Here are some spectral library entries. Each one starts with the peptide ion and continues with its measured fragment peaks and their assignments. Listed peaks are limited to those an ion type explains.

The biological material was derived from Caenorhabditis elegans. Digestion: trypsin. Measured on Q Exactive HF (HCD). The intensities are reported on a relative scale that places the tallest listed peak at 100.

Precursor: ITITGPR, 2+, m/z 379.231
m/z 70.065, intensità 6 [immonium P]
m/z 74.060, intensità 1 [immonium T]
m/z 86.097, intensità 100 [immonium L/I]
m/z 175.119, intensità 7 [y1]
m/z 187.144, intensità 22 [a2]
m/z 197.129, intensità 5 [b2-H2O]
m/z 215.139, intensità 13 [b2]
m/z 255.145, intensità 2 [y2-NH3]
m/z 312.166, intensità 3 [y3-NH3]
m/z 329.195, intensità 5 [y3]
m/z 413.214, intensità 3 [y4-NH3]
m/z 430.241, intensità 19 [y4]
m/z 543.326, intensità 25 [y5]
m/z 644.373, intensità 21 [y6]
Certainty: very strong, 99%